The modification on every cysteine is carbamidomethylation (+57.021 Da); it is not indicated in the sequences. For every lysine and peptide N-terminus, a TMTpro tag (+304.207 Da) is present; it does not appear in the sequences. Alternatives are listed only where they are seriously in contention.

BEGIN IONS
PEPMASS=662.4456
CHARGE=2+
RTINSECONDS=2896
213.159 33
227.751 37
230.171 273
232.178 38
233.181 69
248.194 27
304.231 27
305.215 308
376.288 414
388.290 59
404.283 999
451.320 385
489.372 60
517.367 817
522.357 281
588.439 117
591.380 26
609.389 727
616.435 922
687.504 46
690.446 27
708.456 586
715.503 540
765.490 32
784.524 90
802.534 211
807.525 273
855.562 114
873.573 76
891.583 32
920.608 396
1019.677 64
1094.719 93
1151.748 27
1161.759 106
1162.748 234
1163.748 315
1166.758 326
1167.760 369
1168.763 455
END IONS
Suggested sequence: VLVVSAK
Posterior probability: 0.99
Close rivals: nothing close
Elemental formula: C49[13C]14H112N10[15N]4O15
Error: -1.2 ppm
Intensity explained: 74%
Cleavages seen: 6 of 6
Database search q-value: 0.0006
From protein: BolA-like protein 2 (BOLA2, Q9H3K6)
Measured neutral mass: 1322.877 Da
Order taken from the database: none
Ion assignments: {"internal LV": 213.16, "tag ion": 305.22, "a_1": 376.29, "b_1": 404.28, "y_1": 451.32, "a_2": 489.37, "b_2": 517.37, "y_2": 522.36, "a_3": 588.44, "y_3-H2O": 591.38, "y_3": 609.39, "b_3": 616.44, "a_4": 687.50, "y_4-H2O": 690.45, "y_4": 708.46, "b_4": 715.50, "b_5-H2O": 784.52, "b_5": 802.53, "y_5": 807.53, "b_6-H2O": 855.56, "b_6": 873.57, "y_6": 920.61}

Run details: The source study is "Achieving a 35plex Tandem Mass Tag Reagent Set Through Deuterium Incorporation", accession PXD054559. Sample species: Homo sapiens. The proteins underwent trypsin digestion. Fragmented using HCD.